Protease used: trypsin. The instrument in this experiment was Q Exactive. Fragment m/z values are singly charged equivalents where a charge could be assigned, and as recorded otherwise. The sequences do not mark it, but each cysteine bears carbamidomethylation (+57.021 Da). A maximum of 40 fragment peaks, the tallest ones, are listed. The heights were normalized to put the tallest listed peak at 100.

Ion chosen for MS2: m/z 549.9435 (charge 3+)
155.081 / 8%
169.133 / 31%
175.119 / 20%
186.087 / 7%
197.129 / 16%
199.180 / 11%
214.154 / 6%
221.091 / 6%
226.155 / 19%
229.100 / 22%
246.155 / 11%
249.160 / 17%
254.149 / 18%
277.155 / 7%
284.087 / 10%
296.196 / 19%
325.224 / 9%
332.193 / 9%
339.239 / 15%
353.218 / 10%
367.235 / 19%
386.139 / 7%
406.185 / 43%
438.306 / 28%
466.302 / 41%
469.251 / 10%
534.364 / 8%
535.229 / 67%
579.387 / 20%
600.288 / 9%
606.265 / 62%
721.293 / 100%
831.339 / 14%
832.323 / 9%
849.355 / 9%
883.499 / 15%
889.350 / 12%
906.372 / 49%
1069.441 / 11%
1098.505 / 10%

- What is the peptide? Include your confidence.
  LGPVVIYGQDAECAR (99%)

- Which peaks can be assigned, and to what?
  internal GP (155.08); internal PV-CO (169.13); y1 (175.12); internal GQ (186.09); internal PV (197.13); internal YG (221.09); y2 (246.16); internal IY-CO (249.16); internal GPV (254.15); internal IY (277.16); internal PVV (296.20); a4 (339.24); internal GPVV (353.22); b4 (367.24); y3 (406.19); a5 (438.31); b5 (466.30); y4 (535.23); b6 (579.39); y5 (606.27); y6 (721.29); y7-H2O (831.34); y7-NH3 (832.32); y7 (849.36); y8-NH3 (889.35); y8 (906.37); y9 (1069.44)

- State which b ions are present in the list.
  b4, b5 and b6.

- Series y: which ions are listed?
  y1, y2, y3, y4, y5, y6, y7, y8 and y9.

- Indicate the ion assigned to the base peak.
  Ion y6 is the peak at m/z 721.293: the last 6 residues (DAECAR), charge 1+.

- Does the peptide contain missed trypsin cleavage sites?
  Zero.